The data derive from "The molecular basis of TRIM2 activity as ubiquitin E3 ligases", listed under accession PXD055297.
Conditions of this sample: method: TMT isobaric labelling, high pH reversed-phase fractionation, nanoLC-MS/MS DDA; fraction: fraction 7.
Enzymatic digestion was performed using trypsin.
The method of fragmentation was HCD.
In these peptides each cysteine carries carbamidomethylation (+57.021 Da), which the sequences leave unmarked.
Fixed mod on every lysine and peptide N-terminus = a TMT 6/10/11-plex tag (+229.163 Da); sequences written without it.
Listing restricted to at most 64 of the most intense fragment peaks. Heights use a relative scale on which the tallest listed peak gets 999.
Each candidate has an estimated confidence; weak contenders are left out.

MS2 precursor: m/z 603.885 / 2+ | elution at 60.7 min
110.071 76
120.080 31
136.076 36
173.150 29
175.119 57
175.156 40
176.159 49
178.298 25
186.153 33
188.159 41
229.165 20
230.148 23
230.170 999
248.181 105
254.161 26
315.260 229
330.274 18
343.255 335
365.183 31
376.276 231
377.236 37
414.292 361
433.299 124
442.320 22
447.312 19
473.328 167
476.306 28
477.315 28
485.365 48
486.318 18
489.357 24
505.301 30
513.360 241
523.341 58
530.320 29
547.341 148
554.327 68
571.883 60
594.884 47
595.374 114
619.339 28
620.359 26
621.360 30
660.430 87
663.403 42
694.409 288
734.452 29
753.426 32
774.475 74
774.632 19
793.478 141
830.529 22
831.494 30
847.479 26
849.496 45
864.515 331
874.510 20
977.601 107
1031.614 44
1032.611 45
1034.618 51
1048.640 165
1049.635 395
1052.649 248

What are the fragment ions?
376.276 is y1 +K; 433.299 is y2 +G; 547.341 is y3 +N; 694.409 is y4 +F; 793.478 is y5 +V; 864.515 is y6 +A; 343.255 is b1 +I; 414.292 is b2 +A; 513.360 is b3 +V; 660.430 is b4 +F; 774.475 is b5 +N; 831.494 is b6 +G; 315.260 is a1; 485.365 is a3; 594.884 is precursor-H2O 2+; 595.374 is precursor-NH3 2+; 120.080 is F immonium; 230.170 is tag ion

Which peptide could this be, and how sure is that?
#1 IAVFNGK - high

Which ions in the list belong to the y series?
y1, y2, y3, y4, y5 and y6.

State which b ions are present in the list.
b1, b2, b3, b4, b5 and b6.

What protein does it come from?
G/T mismatch-specific thymine DNA glycosylase (TDG, Q13569, Homo sapiens), residues 226 to 232; the same sequence is also encoded elsewhere (other genes: 1).

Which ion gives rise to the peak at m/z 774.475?
m/z 774.475 is b5: the first 5 residues (IAVFN), charge 1+.